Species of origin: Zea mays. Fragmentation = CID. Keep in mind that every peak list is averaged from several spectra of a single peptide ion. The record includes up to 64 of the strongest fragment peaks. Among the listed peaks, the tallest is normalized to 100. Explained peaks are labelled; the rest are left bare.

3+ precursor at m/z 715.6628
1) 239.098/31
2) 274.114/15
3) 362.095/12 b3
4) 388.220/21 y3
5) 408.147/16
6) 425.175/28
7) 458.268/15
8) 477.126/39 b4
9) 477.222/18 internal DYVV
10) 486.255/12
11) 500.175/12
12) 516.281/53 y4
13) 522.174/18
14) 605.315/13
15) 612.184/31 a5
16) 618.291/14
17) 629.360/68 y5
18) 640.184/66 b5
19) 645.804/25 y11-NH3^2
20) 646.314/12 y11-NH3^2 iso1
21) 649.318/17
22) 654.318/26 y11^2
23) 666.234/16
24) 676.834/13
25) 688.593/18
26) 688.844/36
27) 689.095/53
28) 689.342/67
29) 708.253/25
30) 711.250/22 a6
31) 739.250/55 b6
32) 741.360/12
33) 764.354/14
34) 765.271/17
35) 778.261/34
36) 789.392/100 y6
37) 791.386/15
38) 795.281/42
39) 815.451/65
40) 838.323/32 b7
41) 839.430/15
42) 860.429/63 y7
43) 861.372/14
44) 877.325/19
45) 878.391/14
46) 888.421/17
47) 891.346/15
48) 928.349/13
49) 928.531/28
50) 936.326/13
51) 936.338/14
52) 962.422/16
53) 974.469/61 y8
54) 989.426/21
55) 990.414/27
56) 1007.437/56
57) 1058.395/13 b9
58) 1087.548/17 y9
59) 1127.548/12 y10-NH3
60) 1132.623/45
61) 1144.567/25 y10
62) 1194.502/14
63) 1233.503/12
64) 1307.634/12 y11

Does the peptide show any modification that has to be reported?
Yes, record carbamidomethylation on C13.

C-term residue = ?
R, arginine.

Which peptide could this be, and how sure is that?
1. DMDDYVVYGLNAC[Carbamidomethyl]LQNVR, high

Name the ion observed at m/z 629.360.
The peak at m/z 629.360 is the ion y5, which here means the last 5 residues (LQNVR), charge 1+.

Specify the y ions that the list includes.
y3, y4, y5, y6, y7, y8, y9, y10 and y11.